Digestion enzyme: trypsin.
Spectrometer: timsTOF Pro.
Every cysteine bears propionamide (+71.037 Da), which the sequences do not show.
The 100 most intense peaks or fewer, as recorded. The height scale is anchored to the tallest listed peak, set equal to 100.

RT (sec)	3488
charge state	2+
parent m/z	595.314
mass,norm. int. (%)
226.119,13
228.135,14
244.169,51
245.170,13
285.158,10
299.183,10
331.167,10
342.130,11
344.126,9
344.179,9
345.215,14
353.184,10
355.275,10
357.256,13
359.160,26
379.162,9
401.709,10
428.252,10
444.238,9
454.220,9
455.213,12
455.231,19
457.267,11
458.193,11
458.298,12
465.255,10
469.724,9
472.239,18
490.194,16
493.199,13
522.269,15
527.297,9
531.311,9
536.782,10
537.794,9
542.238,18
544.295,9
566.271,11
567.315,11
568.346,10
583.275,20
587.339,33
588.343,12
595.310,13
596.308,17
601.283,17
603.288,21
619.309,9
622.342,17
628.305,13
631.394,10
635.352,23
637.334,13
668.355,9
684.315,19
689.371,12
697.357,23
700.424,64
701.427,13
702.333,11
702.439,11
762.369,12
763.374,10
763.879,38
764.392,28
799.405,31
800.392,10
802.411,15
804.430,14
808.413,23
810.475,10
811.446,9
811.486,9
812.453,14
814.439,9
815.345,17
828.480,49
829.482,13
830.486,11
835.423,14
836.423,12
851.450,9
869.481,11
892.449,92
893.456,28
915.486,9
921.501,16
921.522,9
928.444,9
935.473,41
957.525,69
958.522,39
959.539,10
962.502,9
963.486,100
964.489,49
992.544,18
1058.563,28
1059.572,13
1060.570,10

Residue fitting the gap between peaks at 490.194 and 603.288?
The gap amounts to 113.094; the matching residue is leucine or isoleucine (L/I) at residue mass 113.084.

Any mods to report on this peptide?
No.

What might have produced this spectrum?
1. MTEQLETIPK (confident)

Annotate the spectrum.
y2 at 244.17, y3 at 357.26, y4 at 458.30, y5 at 587.34, y6 at 700.42, y7 at 828.48, y8 at 957.53, y9 at 1058.56, b4 at 490.19, b5 at 603.29, y7-H2O at 810.48, y7-NH3 at 811.45, b3-H2O at 344.13, b7-H2O at 815.35, b8-H2O at 928.44, precursor^2+ at 595.31, int. LETI at 457.27, int. TEQL at 472.24, y2 13C at 245.17, y5 13C at 588.34, y6 13C at 701.43, y7-H2O 13C at 811.49, y7 13C at 829.48, y7 13C2 at 830.49, y8 13C at 958.52, y9 13C at 1059.57, y9 13C2 at 1060.57